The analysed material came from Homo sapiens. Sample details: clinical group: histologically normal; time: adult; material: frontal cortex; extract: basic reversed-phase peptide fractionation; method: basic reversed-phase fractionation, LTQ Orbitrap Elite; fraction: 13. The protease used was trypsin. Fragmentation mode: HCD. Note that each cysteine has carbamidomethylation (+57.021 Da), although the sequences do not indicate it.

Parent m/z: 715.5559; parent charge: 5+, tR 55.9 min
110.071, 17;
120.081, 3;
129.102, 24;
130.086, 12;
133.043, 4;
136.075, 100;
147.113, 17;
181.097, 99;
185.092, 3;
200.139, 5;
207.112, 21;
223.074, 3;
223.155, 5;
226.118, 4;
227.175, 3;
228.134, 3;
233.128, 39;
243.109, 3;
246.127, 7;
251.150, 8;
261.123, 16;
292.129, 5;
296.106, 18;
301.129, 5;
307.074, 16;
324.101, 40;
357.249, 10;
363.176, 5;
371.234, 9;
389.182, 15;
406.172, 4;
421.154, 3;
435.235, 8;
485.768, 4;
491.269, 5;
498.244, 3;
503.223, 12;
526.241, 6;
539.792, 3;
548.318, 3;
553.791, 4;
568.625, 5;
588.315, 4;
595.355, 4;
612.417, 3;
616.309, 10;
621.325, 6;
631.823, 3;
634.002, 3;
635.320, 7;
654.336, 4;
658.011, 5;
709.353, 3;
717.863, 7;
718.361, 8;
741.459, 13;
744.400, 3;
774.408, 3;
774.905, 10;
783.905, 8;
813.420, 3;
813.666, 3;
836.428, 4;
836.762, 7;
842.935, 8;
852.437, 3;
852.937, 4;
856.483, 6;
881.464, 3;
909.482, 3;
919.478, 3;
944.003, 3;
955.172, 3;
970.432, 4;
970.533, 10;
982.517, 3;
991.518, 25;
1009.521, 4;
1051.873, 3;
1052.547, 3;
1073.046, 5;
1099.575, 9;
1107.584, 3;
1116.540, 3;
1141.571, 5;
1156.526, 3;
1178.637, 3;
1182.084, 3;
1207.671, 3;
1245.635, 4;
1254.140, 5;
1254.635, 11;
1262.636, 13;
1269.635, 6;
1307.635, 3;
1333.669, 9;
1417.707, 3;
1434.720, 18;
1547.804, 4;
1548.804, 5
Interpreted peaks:
110.071,imm H
129.102,y1-H2O
130.086,y1-NH3
133.043,imm C(cam)
136.075,imm Y
147.113,y1
185.092,int. PS
200.139,int. NI-CO
223.155,int. IH-CO
226.118,int. PQ
228.134,int. NI
233.128,int. PY-CO
243.109,int. QN
251.150,int. IH
261.123,int. PY
292.129,int. YQ
296.106,a2
301.129,int. HY
324.101,b2
357.249,y3
363.176,int. PQH
371.234,y6^2+
389.182,int. PYQ
406.172,int. YQN
421.154,b3
435.235,int. PSIH
485.768,y8^2+
491.269,int. KPQH
503.223,int. PYQN
526.241,int. PQHY
548.318,int. PSIHI
612.417,y5
616.309,int. PYQNI
631.823,y10^2+
709.353,y12-NH3^2+
717.863,y12^2+
718.361,y12^2+ iso1
741.459,y6
744.400,int. PYQNIK
774.408,y13^2+
836.428,y21^3+
836.762,y21^3+ iso1
842.935,y14^2+
856.483,y7
970.533,y8
982.517,y17-H2O^2+
991.518,y17^2+
1051.873,y26^3+
1073.046,y18^2+
1099.575,y9
1141.571,y19^2+
1254.140,y21^2+
1254.635,y21^2+ iso1
1262.636,y10
1333.669,y11
1434.720,y12
1547.804,y13
1548.804,y13 iso1
Best match: YCPYQNIKPQHYPSIHITAYENDERVPLK (prob. 0.99)
PTMs: only the fixed ones; Share of listed intensity explained: 68%; Order not fixed by the main ion series: Y1-C2, Y4-K8, P9-Q10, P13-I15, R25-V26, P27-L28